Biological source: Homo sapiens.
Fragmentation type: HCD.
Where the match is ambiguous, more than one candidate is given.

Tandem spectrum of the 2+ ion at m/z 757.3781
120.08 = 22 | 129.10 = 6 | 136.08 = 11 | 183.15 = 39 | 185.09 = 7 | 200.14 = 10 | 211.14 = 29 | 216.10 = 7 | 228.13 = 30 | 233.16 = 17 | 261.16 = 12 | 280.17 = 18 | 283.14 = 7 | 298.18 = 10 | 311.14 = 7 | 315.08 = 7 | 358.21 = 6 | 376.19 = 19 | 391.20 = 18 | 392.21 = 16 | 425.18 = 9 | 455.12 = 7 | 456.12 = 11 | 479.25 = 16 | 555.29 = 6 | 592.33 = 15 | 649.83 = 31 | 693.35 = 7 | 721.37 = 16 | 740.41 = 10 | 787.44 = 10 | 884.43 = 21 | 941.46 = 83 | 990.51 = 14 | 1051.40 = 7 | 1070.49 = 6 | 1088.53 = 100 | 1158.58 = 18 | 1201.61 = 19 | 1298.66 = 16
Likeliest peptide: GASPLFGYELSSGTK (prob. 0.99)
Modifications: none; Backbone bonds with an ion: 10 of 14; Protein's organism: Homo sapiens; Precursor neutral mass: 1512.742 Da
Peak labels:
120.08 = 22 [imm F] | 129.10 = 6 [y1-H2O] | 136.08 = 11 [imm Y] | 183.15 = 39 [int. PL-CO] | 185.09 = 7 [int. SP] | 200.14 = 10 [?] | 211.14 = 29 [int. PL] | 216.10 = 7 [b3] | 228.13 = 30 [?] | 233.16 = 17 [int. LF-CO] | 261.16 = 12 [int. LF] | 280.17 = 18 [int. SPL-H2O] | 283.14 = 7 [?] | 298.18 = 10 [int. SPL] | 311.14 = 7 [?] | 315.08 = 7 [?] | 358.21 = 6 [int. PLF] | 376.19 = 19 [?] | 391.20 = 18 [?] | 392.21 = 16 [y4] | 425.18 = 9 [?] | 455.12 = 7 [?] | 456.12 = 11 [?] | 479.25 = 16 [y5] | 555.29 = 6 [b6-H2O] | 592.33 = 15 [y6] | 649.83 = 31 [y12^2] | 693.35 = 7 [y13^2] | 721.37 = 16 [y7] | 740.41 = 10 [?] | 787.44 = 10 [?] | 884.43 = 21 [y8] | 941.46 = 83 [y9] | 990.51 = 14 [?] | 1051.40 = 7 [?] | 1070.49 = 6 [?] | 1088.53 = 100 [y10] | 1158.58 = 18 [?] | 1201.61 = 19 [y11] | 1298.66 = 16 [y12]